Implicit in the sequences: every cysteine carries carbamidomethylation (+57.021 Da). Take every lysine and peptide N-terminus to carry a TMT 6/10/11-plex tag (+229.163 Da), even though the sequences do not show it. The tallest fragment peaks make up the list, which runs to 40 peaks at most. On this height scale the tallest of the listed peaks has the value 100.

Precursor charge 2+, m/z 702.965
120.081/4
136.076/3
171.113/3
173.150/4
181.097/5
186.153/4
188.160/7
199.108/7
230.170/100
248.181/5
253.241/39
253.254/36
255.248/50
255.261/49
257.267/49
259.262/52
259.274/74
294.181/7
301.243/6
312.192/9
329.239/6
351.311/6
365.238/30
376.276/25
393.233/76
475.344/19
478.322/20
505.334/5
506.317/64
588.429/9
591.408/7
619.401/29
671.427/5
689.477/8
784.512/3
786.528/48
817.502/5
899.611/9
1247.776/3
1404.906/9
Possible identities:
#1 YIIPTIVK - confident, 99%
Modified residues: only the fixed ones
Molecular formula: C63[13C]8H119N11[15N]2O15
Share of listed intensity explained: 52%
Bonds covered: 7 of 7
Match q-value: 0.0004
Species: Mytilus galloprovincialis
Neutral mass: 1403.915 Da
Fragment ions: tag ion 230.170; b1 393.233; b2 506.317; y5 786.528; a1 365.238; b3 619.401; y1 376.276; a2 478.322; y2 475.344; internal IPT 312.192; y3 588.429; y6 899.611; y4 689.477; a3 591.408; internal IPT-H2O 294.181; b5 817.502; immonium Y 136.076

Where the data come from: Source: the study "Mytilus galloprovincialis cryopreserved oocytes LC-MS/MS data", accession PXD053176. Species sampled: Mytilus galloprovincialis. Experimental condition: material: oocytes; multiplexed conditions: seawater control, DMSO 1.5 M, ethylene glycol 1.5 M, each cryoprotectant with flash freezing or monitored slow freezing; fraction: 8. The enzyme used for digestion was trypsin. The peptides were measured on LTQ Orbitrap Elite.